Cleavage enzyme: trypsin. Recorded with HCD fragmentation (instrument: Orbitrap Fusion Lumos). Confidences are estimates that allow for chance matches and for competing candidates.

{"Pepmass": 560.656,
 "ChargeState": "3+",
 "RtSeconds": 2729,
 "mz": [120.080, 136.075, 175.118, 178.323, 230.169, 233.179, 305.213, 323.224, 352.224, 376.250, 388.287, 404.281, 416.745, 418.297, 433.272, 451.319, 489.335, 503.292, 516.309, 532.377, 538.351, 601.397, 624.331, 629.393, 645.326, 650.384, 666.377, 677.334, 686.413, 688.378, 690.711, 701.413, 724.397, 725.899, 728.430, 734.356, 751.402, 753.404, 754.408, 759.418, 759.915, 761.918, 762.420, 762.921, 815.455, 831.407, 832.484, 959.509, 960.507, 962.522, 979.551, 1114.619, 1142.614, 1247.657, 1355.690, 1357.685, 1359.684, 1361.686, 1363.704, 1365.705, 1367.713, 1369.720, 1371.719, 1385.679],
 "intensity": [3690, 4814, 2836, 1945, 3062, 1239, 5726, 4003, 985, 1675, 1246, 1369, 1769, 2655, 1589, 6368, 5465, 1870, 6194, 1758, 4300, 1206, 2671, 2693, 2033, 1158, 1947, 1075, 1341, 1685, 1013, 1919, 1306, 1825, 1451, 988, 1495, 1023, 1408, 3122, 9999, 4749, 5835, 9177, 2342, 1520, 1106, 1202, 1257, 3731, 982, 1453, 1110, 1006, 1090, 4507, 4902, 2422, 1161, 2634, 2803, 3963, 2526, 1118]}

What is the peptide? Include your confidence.
[TMTpro]-RLEEFYSK[TMTpro] (prob. 99%)

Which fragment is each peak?
120.08: Imm-F; 136.08: Imm-Y; 305.21: whole tag; 352.22: b3(2+); 416.75: b4(2+); 451.32: y1; 538.35: y2; 686.41: b3-17; 701.41: y3; 815.46: b4-17; 832.48: b4; 959.51: y5-18; 960.51: y5-18 13C; 962.52: b5-17; 979.55: b5; 1114.62: a6; 1142.61: b6

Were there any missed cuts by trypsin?
Yes; the enzyme missed 1, after R1.

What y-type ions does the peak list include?
y1, y2 and y3.

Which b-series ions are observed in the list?
b3, b4, b5 and b6.